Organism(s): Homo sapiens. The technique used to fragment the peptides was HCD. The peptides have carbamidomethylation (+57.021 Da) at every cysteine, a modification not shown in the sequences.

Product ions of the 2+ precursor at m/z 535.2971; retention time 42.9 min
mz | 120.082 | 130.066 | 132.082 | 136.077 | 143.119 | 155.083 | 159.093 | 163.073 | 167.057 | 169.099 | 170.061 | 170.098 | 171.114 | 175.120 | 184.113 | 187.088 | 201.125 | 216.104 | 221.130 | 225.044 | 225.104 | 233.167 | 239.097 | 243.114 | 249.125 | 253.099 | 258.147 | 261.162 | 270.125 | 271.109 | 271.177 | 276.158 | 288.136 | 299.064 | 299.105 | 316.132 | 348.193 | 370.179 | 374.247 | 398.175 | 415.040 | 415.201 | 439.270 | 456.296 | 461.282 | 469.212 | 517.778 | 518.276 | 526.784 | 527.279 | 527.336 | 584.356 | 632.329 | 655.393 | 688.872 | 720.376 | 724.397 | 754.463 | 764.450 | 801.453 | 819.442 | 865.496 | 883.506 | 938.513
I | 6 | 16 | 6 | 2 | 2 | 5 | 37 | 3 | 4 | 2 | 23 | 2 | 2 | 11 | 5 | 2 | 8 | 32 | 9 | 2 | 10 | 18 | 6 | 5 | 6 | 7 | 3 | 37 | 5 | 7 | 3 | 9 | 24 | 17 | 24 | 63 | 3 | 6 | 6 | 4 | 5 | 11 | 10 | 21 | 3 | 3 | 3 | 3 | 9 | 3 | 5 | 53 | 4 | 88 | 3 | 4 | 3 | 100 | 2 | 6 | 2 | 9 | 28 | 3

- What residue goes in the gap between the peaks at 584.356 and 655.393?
  The two peaks differ by 71.037; this matches alanine (A), residue mass 71.037.

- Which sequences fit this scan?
  WEVAGAPALR (confidence 99%)

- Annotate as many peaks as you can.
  [(175.120, "y1"), (456.296, "y4"), (527.336, "y5"), (584.356, "y6"), (655.393, "y7"), (754.463, "y8"), (883.506, "y9"), (316.132, "b2"), (415.201, "b3"), (271.177, "y2-NH3"), (439.270, "y4-NH3"), (865.496, "y9-H2O"), (288.136, "a2"), (526.784, "precursor-NH3^2"), (143.119, "internal VA-CO"), (169.099, "internal AP"), (171.114, "internal VA"), (159.093, "Imm-W")]

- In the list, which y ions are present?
  y1, y4, y5, y6, y7, y8 and y9.

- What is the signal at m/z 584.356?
  m/z 584.356 is due to y6, that is, the last 6 residues (GAPALR), charge 1+.